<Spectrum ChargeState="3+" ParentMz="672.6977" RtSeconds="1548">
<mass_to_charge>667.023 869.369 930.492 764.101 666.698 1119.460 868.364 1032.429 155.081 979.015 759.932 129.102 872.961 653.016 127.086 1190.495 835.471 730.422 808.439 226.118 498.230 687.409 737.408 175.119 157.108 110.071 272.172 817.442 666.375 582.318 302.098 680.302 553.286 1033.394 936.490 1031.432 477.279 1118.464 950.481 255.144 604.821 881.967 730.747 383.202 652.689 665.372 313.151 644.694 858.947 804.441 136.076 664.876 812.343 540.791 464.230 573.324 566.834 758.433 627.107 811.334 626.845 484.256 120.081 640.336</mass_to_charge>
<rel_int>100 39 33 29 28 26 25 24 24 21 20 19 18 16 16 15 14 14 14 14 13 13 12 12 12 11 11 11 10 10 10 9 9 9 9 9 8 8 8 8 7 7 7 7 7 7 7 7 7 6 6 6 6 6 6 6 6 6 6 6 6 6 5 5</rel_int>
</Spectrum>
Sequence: RPEDREALLQAALSGHPR
Estimated confidence: firm
Lower-ranked matches: none
Modified residues: none; Formula: C85H142N30O27; Calculated mass: 2015.0661 Da; Mass error: +2.6 ppm; Matched intensity: 45%; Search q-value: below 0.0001; Source protein: Dihydroorotase (pyrC, B2UP66); Position in protein: 214-231; Observed mass: 2015.071 Da
Labelled peaks:
175.119  y1
272.172  y2
553.286  y5
666.375  y6
737.408  y7
808.439  y8
936.490  y9
759.932  y14++
817.442  y15++
881.967  y16++
930.492  y17++
383.202  b3
498.230  b4
484.256  b8++
540.791  b9++
604.821  b10++
640.336  b11++
804.441  b15++
872.961  b16++
157.108  y1-H2O
255.144  y2-NH3
573.324  y11-NH3++
950.481  b8-NH3
666.698  precursor-H2O+++
667.023  precursor-NH3+++
110.071  Imm-H

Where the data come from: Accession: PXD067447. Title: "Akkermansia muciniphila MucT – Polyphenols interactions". The biological material was derived from Akkermansia muciniphila ATCC BAA-835. Recorded for this sample: strain: MucT (ATCC BAA-835); material: cells; medium: basal medium; treatment: vehicle control; time: 12 h. The enzyme used for digestion was trypsin. Peptides were fragmented with HCD and the spectra were recorded on Orbitrap Exploris 480.